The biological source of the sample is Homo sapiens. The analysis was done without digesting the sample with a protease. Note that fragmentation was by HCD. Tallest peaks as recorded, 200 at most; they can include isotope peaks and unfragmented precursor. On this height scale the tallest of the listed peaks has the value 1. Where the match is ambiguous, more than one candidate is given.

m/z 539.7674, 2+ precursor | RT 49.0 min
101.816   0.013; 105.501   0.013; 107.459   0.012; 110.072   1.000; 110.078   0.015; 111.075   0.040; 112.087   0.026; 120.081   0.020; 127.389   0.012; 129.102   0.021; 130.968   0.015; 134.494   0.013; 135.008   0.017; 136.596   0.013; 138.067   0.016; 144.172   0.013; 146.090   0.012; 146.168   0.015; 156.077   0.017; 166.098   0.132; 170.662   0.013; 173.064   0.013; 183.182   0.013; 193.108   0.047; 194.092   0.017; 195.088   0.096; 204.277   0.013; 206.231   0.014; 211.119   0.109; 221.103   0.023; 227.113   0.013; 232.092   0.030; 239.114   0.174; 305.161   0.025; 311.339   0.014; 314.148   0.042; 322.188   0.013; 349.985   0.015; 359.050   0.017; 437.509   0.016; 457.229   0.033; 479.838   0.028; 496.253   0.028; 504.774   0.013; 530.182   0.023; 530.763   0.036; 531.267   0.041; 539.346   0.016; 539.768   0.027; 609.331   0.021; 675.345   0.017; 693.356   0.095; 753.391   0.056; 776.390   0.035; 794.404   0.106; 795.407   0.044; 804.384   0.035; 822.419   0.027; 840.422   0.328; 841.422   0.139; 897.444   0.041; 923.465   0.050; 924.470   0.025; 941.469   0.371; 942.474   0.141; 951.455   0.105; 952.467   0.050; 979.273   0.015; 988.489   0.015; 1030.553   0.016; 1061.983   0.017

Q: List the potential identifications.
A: HTSGSLSSRF (confidence 0.99)

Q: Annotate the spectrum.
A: 110.072 H immonium | 111.075 H immonium 13C | 112.087 R-NH3 immonium | 120.081 F immonium | 211.119 a2 | 221.103 b2-H2O | 232.092 SGS internal | 239.114 b2 | 305.161 y2-NH3 | 322.188 y2 | 457.229 b9 2+ | 496.253 y4 | 530.763 precursor-H2O 2+ | 531.267 precursor-H2O 2+ 13C | 539.768 precursor 2+ | 609.331 y5 | 753.391 y7 | 822.419 y8-H2O | 840.422 y8 | 841.422 y8 13C | 923.465 y9-H2O | 924.470 y9-H2O 13C | 941.469 y9 | 942.474 y9 13C

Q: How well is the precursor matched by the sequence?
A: The error is -0.1 ppm relative to the theoretical m/z of 539.7674.

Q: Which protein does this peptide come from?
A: Protein Aster-A (GRAMD1A, Q96CP6), residues 582 to 591.